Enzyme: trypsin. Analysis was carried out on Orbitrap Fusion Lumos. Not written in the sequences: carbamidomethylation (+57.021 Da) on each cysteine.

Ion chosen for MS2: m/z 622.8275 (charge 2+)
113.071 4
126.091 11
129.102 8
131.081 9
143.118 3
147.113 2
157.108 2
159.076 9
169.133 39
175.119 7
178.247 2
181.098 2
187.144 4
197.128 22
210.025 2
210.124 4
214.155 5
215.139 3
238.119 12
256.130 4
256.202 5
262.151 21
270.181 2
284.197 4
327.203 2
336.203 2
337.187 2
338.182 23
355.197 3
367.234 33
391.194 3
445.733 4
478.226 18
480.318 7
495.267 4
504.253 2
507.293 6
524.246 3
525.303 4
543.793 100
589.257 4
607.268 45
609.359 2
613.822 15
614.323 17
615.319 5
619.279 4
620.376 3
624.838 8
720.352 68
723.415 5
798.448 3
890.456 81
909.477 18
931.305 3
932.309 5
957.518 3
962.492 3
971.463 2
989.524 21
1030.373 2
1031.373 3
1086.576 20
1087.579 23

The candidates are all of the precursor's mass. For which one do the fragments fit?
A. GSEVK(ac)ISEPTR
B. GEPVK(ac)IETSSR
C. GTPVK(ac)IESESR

Best fit: C
Ion types: b and y; matched: 1 for A, 2 for B and 16 for C.

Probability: 90%
Peak identities:
- imm K(ac)-NH3, 126.091
- a2, 131.081
- imm K(ac), 143.118
- y1-H2O, 157.108
- b2, 159.076
- int(PV-CO), 169.133
- y1, 175.119
- int(PV), 197.128
- b3-H2O, 238.119
- b3, 256.130
- int(K(ac)I-CO), 256.202
- y2, 262.151
- int(VK(ac)), 270.181
- int(K(ac)I), 284.197
- a4, 327.203
- b4-H2O, 337.187
- b4, 355.197
- int(PVK(ac)), 367.234
- y3, 391.194
- y7²⁺, 445.733
- y4, 478.226
- int(PVK(ac)I), 480.318
- y8²⁺, 495.267
- b5-H2O, 507.293
- b5, 525.303
- y9²⁺, 543.793
- y5-H2O, 589.257
- y5, 607.268
- int(PVK(ac)IE), 609.359
- p-H2O²⁺, 613.822
- p-H2O²⁺ 13C, 614.323
- b6-H2O, 620.376
- y6, 720.352
- y7, 890.456
- y8, 989.524
- y9, 1086.576
- y9 13C, 1087.579